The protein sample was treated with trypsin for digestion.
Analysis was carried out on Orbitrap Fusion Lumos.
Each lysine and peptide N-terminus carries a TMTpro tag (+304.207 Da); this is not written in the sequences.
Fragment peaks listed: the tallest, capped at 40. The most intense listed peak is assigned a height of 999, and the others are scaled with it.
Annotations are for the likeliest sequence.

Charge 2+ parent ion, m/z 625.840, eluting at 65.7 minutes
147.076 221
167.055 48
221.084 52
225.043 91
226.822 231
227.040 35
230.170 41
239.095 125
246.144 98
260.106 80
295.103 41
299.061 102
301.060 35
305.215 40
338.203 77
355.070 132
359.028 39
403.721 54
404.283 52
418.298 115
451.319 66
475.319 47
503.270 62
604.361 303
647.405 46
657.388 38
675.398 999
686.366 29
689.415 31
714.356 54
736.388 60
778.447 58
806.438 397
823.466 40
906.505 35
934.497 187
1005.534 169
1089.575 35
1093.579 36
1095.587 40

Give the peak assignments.
147.076: y1 +Q
246.144: y2 +V
418.298: b1 +L
475.319: b2 +G
604.361: b3 +E
675.398: b4 +A
806.438: b5 +M
934.497: b6 +Q
1005.534: b7 +A
657.388: b4-H2O
647.405: a4
778.447: a5
906.505: a6
260.106: int(MQ)
305.215: cleaved tag

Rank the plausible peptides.
LGEAMQAVQ
Est. probability: 99%

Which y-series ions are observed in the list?
y1 and y2.

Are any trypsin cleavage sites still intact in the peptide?
Missed cleavages: none.

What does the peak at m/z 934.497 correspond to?
The m/z 934.497 peak is b6, meaning the first 6 residues (LGEAMQ), charge 1+.